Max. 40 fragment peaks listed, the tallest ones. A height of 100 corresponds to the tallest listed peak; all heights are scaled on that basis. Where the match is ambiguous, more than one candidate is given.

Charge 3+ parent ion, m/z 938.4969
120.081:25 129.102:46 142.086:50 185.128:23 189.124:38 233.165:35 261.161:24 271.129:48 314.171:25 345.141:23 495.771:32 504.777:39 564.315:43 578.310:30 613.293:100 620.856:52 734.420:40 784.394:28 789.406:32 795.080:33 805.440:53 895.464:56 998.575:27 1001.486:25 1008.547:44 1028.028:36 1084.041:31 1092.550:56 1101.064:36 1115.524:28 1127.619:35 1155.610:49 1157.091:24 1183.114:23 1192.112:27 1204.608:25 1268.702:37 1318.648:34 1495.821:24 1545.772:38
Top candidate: [+42.0106]-VEADRPGKLFIGGLNTETNEKALEAV [99%]
Modifications: acetylation on the N-terminus | Chemical formula: C123H201N33O42 | Calculated mass: 2812.4607 Da | Precursor mass error: +2.9 ppm | Matched intensity: 72% | From protein: RNA-binding motif protein, X chromosome (RBMX, P38159) | Residues: 2-27 | Residues the ladder does not order: A3-R5, P6-K8, G12-L14, T16-N19, K21-A22, L23-E24, A25-V26
Peak assignments:
120.081 25 imm F
129.102 46 unassigned
142.086 50 b1
185.128 23 internal AL
189.124 38 y2
233.165 35 internal LF-CO
261.161 24 internal LF
271.129 48 b2
314.171 25 a3
345.141 23 internal NTE
495.771 32 b9-H2O²⁺
504.777 39 b9²⁺
564.315 43 unassigned
578.310 30 b10²⁺
613.293 100 b5
620.856 52 unassigned
734.420 40 unassigned
784.394 28 unassigned
789.406 32 unassigned
795.080 33 unassigned
805.440 53 b15²⁺
895.464 56 b8
998.575 27 unassigned
1001.486 25 unassigned
1008.547 44 b9
1028.028 36 b19²⁺
1084.041 31 b20-NH3²⁺
1092.550 56 b20²⁺
1101.064 36 unassigned
1115.524 28 unassigned
1127.619 35 a10
1155.610 49 b10
1157.091 24 unassigned
1183.114 23 b22-H2O²⁺
1192.112 27 b22²⁺
1204.608 25 y11
1268.702 37 b11
1318.648 34 y12
1495.821 24 b14
1545.772 38 y15

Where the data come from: The origin of the sample is Homo sapiens. These are HCD spectra.